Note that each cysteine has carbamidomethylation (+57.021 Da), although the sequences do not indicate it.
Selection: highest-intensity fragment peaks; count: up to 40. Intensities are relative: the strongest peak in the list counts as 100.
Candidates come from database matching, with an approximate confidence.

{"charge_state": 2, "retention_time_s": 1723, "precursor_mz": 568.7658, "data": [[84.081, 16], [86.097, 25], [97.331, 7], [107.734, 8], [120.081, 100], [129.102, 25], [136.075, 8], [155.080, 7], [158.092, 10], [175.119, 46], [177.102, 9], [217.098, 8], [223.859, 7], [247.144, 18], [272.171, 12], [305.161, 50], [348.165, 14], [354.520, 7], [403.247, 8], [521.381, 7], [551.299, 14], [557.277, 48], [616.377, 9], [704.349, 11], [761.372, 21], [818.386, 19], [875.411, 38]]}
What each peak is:
120.081 imm F
158.092 y(1)-NH3
175.119 y(1)
272.171 y(2)
557.277 y(6)
704.349 y(7)
761.372 y(8)
818.386 y(9)
875.411 y(10)
Candidate peptides:
- GGFGGGFGGGNPR | 99%
Mods: none
Molecular formula: C49H69N17O15
Mass error: +1.0 ppm
Share of listed intensity explained: 55%
From protein: Prohibitin (ASPBRDRAFT_47879, A0A1L9U6N9)
Species: Aspergillus brasiliensis

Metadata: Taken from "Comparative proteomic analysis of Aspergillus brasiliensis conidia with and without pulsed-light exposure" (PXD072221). The sample analysed here came from Aspergillus brasiliensis CBS 101740. Sample details: strain: CBS 101740; material: conidia; treatment: pulsed light; dose: 1.24 J/cm2. Cleaved with trypsin. Data acquired on Q Exactive HF.